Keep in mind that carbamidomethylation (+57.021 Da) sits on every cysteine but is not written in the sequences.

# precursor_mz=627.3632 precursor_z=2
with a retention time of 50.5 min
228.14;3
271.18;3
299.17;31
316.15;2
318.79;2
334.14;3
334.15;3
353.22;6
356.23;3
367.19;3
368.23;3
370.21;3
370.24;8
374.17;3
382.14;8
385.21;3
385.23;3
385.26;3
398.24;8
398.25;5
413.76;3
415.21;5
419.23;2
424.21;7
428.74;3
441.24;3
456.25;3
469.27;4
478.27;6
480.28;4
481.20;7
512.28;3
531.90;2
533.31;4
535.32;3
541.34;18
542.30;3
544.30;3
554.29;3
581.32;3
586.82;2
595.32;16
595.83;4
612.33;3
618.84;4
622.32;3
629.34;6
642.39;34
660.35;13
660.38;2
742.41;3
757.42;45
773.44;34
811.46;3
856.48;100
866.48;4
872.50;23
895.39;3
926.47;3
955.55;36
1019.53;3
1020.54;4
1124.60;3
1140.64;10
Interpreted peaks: 856.48 y8; 757.42 y7; 955.55 y9; 642.39 y6; 299.17 b3; 541.34 y5; 595.32 b6-NH3; 1140.64 y11; 370.24 a4; 398.24 b4; 478.27 y9++; 618.84 prec-NH3++; 533.31 y10-H2O++; 480.28 b5-NH3; 469.27 y9-H2O++; 542.30 y10++; 368.23 y3-NH3; 385.26 y3; 612.33 b6; 271.18 a3; 428.74 y8++; 370.21 y7-H2O++
Rank 1: IGQVVDTGVLPR
Probability: 0.99
PTMs: none
Molecular formula: C55H96N16O17
Calculated mass: 1252.7139 Da
Error: -1.7 ppm
Share of listed intensity explained: 63%
Cleavages seen: 8 of 11
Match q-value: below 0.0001
Protein match: Importin subunit alpha-8 (KPNA7, C1JZ66)
Residues: 273-284
Taxon: Bos taurus
Neutral mass: 1252.712 Da
Order not shown by the fragments: G8-V9, L10-R12

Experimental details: This one is from Bos taurus. Conditions of this sample: material: pool of 4 embryos; time: 8-12 cell stage. Digestion: trypsin. The data come from timsTOF.